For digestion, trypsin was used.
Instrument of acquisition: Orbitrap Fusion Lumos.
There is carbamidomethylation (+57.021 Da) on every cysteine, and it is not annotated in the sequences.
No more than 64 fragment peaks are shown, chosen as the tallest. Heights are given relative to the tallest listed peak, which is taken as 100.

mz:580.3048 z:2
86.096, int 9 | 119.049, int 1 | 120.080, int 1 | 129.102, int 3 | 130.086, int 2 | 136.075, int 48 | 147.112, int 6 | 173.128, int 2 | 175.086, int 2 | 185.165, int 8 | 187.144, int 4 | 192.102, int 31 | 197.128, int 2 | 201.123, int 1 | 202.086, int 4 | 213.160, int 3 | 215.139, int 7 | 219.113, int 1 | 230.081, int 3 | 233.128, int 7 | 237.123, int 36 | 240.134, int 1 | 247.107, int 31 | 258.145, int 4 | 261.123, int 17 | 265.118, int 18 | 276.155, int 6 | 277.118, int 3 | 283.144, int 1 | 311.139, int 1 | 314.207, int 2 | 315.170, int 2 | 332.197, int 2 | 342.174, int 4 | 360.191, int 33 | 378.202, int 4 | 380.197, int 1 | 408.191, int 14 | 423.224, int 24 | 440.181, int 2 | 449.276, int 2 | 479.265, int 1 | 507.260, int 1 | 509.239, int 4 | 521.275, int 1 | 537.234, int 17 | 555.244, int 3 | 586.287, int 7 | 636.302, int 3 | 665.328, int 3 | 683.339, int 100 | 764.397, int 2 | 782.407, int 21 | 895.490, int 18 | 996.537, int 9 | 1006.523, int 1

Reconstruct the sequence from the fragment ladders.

Precursor m/z 580.3048, charge 2+, neutral mass 1158.595 Da.

Reading from the C-terminal end, the y series starts at water plus a proton (19.018):
y1 147.112: +128.094 = K
y2 276.155: +129.043 = E
y3 423.224: +147.069 = F
y4 586.287: +163.063 = Y
y5 683.339: +97.052 = P
y6 782.407: +99.068 = V
y7 895.490: +113.083 = L/I
y8 996.537: +101.047 = T
Gap between the last y ion and the whole peptide (MH+): 163.07 = Y

b series | from N-terminus | start H+ (1.007):
b2 265.118: +264.111 = a gap (could be T + Y, in either order)
b3 378.202: +113.084 = L/I

The peptide that matches is YTLVPYFEK, with a calculated mass of 1158.596 Da. The ladders do not distinguish L from I.

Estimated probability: 99%
Explained peaks: [(86.096, "imm. L/I"), (120.080, "imm. F"), (129.102, "y1-H2O"), (130.086, "y1-NH3"), (136.075, "imm. Y"), (147.112, "y1"), (185.165, "int LV-CO"), (187.144, "int TL-CO"), (197.128, "int VP"), (213.160, "int LV"), (215.139, "int TL"), (233.128, "int PY-CO"), (237.123, "a2"), (247.107, "b2-H2O"), (258.145, "y2-H2O"), (261.123, "int PY"), (265.118, "b2"), (276.155, "y2"), (277.118, "int FE"), (283.144, "int YF-CO"), (311.139, "int YF"), (314.207, "int TLV"), (342.174, "y5^2+"), (360.191, "b3-H2O"), (378.202, "b3"), (408.191, "int PYF"), (423.224, "y3"), (440.181, "int YFE"), (507.260, "int VPYF"), (537.234, "int PYFE"), (586.287, "y4"), (665.328, "y5-H2O"), (683.339, "y5"), (764.397, "y6-H2O"), (782.407, "y6"), (895.490, "y7"), (996.537, "y8")]